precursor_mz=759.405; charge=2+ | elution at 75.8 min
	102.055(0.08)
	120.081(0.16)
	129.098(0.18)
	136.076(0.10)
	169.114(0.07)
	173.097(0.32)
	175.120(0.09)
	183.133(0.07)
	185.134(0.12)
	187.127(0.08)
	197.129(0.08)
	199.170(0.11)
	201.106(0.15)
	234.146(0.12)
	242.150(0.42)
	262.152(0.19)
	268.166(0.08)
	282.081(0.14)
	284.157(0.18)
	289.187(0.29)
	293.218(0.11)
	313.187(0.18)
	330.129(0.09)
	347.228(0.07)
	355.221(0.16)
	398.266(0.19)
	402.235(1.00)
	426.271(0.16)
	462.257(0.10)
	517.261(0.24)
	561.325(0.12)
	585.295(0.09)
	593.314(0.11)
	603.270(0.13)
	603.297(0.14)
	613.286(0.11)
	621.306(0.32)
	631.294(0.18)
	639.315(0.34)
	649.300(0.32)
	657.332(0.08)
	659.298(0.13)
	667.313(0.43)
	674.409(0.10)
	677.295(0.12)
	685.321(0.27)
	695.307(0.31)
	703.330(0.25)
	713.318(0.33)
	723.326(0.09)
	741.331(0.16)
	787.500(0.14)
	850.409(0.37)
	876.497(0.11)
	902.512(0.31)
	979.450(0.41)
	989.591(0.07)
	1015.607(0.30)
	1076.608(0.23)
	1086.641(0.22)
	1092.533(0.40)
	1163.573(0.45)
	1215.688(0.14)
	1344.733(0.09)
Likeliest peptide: AGLLALEFWDPASK, 0.99
Matched intensity: 30% | Backbone bonds with an ion: 8 of 13 | Measured neutral mass: 1516.795 Da | Order not shown by the fragments: A1-L3, F8-W9, P11-A12, S13-K14
Fragment matches:
m/z 102.055: immonium E
m/z 120.081: immonium F
m/z 234.146: y2
m/z 242.150: b3
m/z 402.235: y4
m/z 426.271: b5
m/z 517.261: y5
m/z 850.409: y7
m/z 979.450: y8
m/z 1092.533: y9
m/z 1163.573: y10

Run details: Proteins were digested with trypsin.